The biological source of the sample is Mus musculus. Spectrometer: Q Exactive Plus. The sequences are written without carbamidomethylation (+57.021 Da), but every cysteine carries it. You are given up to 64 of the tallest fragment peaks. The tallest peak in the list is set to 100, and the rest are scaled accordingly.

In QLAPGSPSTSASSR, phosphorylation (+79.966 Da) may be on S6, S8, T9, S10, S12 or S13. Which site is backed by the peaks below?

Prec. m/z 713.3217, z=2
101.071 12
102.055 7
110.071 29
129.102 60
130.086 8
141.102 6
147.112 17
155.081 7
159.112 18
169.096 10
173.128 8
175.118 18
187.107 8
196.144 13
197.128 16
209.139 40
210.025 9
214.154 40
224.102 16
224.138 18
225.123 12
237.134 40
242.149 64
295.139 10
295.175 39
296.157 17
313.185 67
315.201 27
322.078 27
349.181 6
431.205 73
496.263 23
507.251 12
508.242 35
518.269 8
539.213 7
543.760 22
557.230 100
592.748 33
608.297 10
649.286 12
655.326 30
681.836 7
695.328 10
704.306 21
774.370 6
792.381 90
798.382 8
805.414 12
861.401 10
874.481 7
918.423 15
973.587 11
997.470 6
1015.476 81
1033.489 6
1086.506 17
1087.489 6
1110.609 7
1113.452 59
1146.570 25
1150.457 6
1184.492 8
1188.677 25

y7 at 695.328 and y8 at 792.381 can be explained by S6 but not by S8. Looking at y6 at 608.297, y7 at 695.328 and y8 at 792.381, the match is with S6, not with T9. It is S6, and not S10, that fits y5 at 507.251, y6 at 608.297 and y8 at 792.381. Site: S6. Peptide: QLAPGS[Phospho]PSTSASSR.

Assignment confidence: 99%
Peaks accounted for:
557.230	y11^2+
792.381	y8
1015.476	y11-98
431.205	y9-98^2+
313.185	b3
242.149	b2
1113.452	y11
214.154	a2
295.175	b3-18
508.242	y11-98^2+
592.748	y12^2+
322.078	PGS[Phospho] internal
543.760	y12-98^2+
175.118	y1
224.138	b2-18
1086.506	y12-98
296.157	b3-17
918.423	y10-98
649.286	y13^2+
507.251	y5
101.071	a1
225.123	b2-17
608.297	y6
695.328	y7
861.401	y9-98
169.096	AP internal
1184.492	y12
155.081	PG internal
141.102	AP-28 internal
349.181	y3
774.370	y8-18